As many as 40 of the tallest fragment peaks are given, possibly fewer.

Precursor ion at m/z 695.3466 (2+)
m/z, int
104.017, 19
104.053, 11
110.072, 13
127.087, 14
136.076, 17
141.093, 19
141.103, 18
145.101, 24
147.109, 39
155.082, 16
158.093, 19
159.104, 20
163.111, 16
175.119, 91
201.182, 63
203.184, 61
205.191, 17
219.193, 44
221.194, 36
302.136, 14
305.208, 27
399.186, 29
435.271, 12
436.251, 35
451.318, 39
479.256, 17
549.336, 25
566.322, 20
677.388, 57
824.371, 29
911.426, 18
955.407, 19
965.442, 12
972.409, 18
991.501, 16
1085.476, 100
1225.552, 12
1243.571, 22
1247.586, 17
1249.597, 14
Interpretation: (+304.21)-C(+71.04)TDEMFLR
Probability: 90%
PTMs: an iTRAQ 8-plex tag on the N-terminus and propionamide on C1
Calculated monoisotopic mass: 1388.6735 Da
From protein: Protein phosphatase 1F (PPM1F, A0A452DK19)
Location: 231-238
Taxon: Capra hircus
Measured neutral mass: 1388.679 Da
Peak labels:
175.119  y1
824.371  b4
158.093  y1-17
955.407  b5
911.426  y7
479.256  b1
435.271  y3
104.053  imm(M)

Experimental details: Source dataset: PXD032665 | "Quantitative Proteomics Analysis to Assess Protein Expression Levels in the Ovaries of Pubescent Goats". The sample is from Capra hircus. Recorded for this sample: strain: Anhui white goat; material: ovary; itraq mix: prepubertal and pubertal ovaries. The protease used was trypsin. The experiment used Q Exactive HF as its mass spectrometer.